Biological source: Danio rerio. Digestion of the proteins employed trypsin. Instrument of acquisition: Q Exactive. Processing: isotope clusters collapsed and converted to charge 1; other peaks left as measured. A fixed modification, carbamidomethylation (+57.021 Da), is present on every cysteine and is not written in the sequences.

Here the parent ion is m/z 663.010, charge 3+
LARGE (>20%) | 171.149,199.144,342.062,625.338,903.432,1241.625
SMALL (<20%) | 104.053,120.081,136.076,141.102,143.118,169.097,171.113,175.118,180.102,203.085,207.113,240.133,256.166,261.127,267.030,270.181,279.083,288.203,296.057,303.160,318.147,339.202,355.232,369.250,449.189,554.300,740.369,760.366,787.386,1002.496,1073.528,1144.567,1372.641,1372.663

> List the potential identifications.
VVVGLM(ox)MPAAVYDAHELR (prob. 95%)

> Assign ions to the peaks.
imm(M) = 104.053, imm(Y) = 136.076, int. PA-CO = 141.102, int. GL-CO = 143.118, int. PA = 169.097, int. GL = 171.113, a2 = 171.149, y1 = 175.118, b2 = 199.144, int. PAA = 240.133, int. VVG = 256.166, int. LM(ox) = 261.127, int. VGL = 270.181, int. M(ox)M = 279.083, y2 = 288.203, int. GLM(ox) = 318.147, int. PAAV = 339.202, b4 = 355.232, int. VVGL = 369.250, int. GLM(ox)M = 449.189, y4 = 554.300, y5 = 625.338, y6 = 740.369, y13++ = 760.366, y7 = 903.432, y8 = 1002.496, y9 = 1073.528, y10 = 1144.567, y11 = 1241.625, y12 = 1372.663

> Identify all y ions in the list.
y1, y2, y4, y5, y6, y7, y8, y9, y10, y11, y12 and y13.